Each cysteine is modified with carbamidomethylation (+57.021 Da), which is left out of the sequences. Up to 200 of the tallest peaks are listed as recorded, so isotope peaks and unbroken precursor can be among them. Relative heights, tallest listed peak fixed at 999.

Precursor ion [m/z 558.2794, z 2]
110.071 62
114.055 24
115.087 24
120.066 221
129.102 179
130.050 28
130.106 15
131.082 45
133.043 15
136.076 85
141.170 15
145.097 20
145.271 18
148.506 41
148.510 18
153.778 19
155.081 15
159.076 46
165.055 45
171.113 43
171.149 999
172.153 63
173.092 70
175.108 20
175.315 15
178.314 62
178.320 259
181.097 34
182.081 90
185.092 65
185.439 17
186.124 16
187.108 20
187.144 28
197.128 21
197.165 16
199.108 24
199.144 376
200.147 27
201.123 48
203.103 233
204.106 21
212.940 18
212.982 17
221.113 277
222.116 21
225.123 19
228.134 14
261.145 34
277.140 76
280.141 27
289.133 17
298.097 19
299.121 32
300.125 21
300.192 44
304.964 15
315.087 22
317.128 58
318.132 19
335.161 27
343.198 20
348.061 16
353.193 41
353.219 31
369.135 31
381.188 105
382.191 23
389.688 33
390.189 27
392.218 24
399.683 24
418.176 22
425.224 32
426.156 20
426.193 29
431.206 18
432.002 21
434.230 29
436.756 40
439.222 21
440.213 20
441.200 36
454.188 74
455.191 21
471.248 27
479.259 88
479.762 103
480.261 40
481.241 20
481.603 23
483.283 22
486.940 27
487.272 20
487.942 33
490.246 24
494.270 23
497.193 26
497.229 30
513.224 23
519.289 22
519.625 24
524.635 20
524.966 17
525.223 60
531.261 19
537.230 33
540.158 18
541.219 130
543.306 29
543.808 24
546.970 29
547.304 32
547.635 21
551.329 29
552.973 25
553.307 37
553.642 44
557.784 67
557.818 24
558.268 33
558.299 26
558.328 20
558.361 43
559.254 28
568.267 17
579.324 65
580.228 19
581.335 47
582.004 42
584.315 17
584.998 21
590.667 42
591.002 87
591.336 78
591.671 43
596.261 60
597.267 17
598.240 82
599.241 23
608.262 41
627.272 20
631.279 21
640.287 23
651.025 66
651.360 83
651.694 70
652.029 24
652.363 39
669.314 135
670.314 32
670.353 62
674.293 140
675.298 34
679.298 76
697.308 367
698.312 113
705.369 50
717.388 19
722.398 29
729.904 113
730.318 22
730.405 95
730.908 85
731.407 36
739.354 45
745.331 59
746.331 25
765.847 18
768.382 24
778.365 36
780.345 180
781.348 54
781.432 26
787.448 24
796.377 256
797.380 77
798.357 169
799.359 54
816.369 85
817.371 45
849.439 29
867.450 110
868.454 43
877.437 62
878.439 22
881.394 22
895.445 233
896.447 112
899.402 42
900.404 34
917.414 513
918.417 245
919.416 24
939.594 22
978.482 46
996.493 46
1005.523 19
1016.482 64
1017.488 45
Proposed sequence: VVTAAHCGVTT 99%
Modifications: only the fixed ones | Elemental formula: C46H78N14O16S | Mass error: +0.1 ppm | Explained intensity: 50% | Backbone bonds with an ion: 10 of 10 | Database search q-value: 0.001 | Observed mass: 1114.544 Da | Order not shown by the fragments: none
Peak assignments: 110.071 = imm(H), 120.066 = y1, 133.043 = imm(C(cam)), 145.097 = internal TA-CO, 155.081 = internal TA-H2O, 171.149 = a2, 172.153 = a2 M+1, 173.092 = internal TA, 199.144 = b2, 200.147 = b2 M+1, 201.123 = internal VT, 203.103 = y2-H2O, 204.106 = y2-H2O M+1, 221.113 = y2, 222.116 = y2 M+1, 280.141 = internal AAH, 298.097 = internal HC, 300.192 = b3, 317.128 = internal CGV, 318.132 = internal CGV M+1, 343.198 = internal VTAA, 353.219 = b4-H2O, 369.135 = internal AHC, 381.188 = internal TAAH, 382.191 = internal TAAH M+1, 389.688 = b8-H2O²⁺, 390.189 = b8-H2O²⁺ M+1, 399.683 = y8-H2O²⁺, 418.176 = internal CGVT, 426.156 = internal AHCG, 439.222 = b9-H2O²⁺, 454.188 = internal HCGV, 455.191 = internal HCGV M+1, 537.230 = y5, 551.329 = a6, 579.324 = b6, 674.293 = y6, 675.298 = y6 M+1, 739.354 = b7, 745.331 = y7, 746.331 = y7 M+1, 768.382 = a8, 778.365 = b8-H2O, 796.377 = b8, 797.380 = b8 M+1, 798.357 = y8-H2O, 799.359 = y8-H2O M+1, 816.369 = y8, 817.371 = y8 M+1, 867.450 = a9, 868.454 = a9 M+1, 877.437 = b9-H2O, 878.439 = b9-H2O M+1, 895.445 = b9, 896.447 = b9 M+1, 899.402 = y9-H2O, 900.404 = y9-H2O M+1, 917.414 = y9, 918.417 = y9 M+1, 919.416 = y9 M+2, 978.482 = b10-H2O, 996.493 = b10, 1016.482 = y10, 1017.488 = y10 M+1

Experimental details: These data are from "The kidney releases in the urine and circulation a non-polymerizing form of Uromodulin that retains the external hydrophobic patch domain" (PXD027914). The sample material stems from Homo sapiens. Sample details: method: Orbitrap Fusion Lumos, chymotrypsin digest, EThcD. Cleaved with chymotrypsin. Fragmentation mode: HCD.